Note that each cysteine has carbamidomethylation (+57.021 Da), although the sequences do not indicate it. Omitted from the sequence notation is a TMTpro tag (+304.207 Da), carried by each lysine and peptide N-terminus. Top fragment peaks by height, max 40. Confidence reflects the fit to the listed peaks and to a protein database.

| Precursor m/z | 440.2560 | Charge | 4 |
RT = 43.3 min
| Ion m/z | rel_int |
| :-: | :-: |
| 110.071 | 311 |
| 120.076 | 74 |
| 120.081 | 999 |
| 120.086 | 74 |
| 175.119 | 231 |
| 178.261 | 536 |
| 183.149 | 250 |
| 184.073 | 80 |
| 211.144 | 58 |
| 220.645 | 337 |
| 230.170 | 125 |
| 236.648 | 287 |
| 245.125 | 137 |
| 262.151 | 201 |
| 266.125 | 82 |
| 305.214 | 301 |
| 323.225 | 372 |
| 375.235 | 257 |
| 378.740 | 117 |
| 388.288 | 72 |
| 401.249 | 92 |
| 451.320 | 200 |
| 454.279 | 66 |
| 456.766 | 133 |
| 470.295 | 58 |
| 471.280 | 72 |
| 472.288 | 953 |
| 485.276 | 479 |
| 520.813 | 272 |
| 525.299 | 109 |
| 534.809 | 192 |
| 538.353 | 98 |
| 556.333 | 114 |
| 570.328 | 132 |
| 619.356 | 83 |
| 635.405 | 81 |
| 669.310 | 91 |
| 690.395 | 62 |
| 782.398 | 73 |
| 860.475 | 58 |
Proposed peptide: HQTLQGVAFPISR 0.99
PTMs: only the fixed ones; Formula: C73[13C]7H129N21[15N]2O21; Theoretical neutral mass: 1756.9909 Da; Precursor mass error: +2.3 ppm; Backbone bonds with an ion: 9 of 12; Protein match: Twinfilin-1 (Twf1, Q91YR1); Species: Mus musculus; Measured neutral mass: 1756.995 Da
Identified fragments:
| m/z | ion |
|---|---|
| 120.081 | imm(F) |
| 472.288 | y4 |
| 485.276 | b6^2 |
| 110.071 | imm(H) |
| 305.214 | cleaved tag |
| 236.648 | y4^2 |
| 375.235 | y3 |
| 183.149 | int PI-CO |
| 175.119 | y1 |
| 262.151 | y2 |
| 534.809 | b7^2 |
| 245.125 | y2-NH3 |
| 456.766 | b5^2 |
| 570.328 | b2 |
| 619.356 | y5 |
| 454.279 | y4-H2O |
| 690.395 | y6 |
| 211.144 | int PI |

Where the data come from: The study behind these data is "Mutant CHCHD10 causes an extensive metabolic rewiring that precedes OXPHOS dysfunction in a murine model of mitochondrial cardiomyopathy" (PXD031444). Material from Mus musculus was analysed. Recorded for this sample: material: heart. Digestion enzyme: trypsin. Recorded with HCD fragmentation (instrument: Orbitrap Fusion Lumos).